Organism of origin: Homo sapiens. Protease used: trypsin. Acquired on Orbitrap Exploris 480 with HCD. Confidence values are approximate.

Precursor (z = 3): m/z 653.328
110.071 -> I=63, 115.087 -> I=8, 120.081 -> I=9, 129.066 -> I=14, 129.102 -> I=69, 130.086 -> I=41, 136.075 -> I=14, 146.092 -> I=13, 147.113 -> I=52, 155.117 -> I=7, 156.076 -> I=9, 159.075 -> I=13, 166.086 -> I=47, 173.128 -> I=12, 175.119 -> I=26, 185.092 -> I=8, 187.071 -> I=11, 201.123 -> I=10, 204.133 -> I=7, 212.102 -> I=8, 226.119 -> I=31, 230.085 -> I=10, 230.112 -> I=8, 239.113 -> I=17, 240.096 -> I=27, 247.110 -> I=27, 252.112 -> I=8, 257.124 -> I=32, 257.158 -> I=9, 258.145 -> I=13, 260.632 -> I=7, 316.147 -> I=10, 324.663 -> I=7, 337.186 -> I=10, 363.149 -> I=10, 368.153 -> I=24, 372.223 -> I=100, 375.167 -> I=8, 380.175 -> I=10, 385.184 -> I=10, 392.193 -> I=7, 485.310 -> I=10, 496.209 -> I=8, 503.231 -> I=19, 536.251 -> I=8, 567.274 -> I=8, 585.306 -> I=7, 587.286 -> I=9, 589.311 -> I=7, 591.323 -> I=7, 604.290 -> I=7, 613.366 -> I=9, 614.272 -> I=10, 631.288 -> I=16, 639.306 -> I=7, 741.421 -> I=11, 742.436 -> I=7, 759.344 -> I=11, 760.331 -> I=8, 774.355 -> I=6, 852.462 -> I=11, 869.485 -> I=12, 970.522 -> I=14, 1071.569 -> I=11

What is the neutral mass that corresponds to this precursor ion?
1956.962 Da, the result of (m/z minus 1.00728) times 3.

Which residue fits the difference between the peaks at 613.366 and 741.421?
A residue mass of 128.059, that of glutamine (Q), matches the observed gap of 128.055.

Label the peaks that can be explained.
129.102 [y1-H2O], 130.086 [y1-NH3], 147.113 [y1], 247.110 [b2], 257.158 [y2-H2O], 258.145 [y2-NH3], 372.223 [y3], 375.167 [b3], 385.184 [internal QQQ], 485.310 [y4], 503.231 [b4], 591.323 [y10-H2O++], 613.366 [y5], 614.272 [b5-NH3], 631.288 [b5], 741.421 [y6], 759.344 [b6], 852.462 [y7-NH3], 869.485 [y7], 970.522 [y8], 1071.569 [y9]

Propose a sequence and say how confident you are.
VM(ox)QQQQQTTQQQLPQK [very high]

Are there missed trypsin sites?
Zero.

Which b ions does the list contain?
b2, b3, b4, b5 and b6.

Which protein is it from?
Splicing factor 3A subunit 1 (SF3A1, Q15459), residues 116 to 131.

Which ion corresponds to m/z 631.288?
m/z 631.288, ion b5, the first 5 residues (VMQQQ), charge 1+.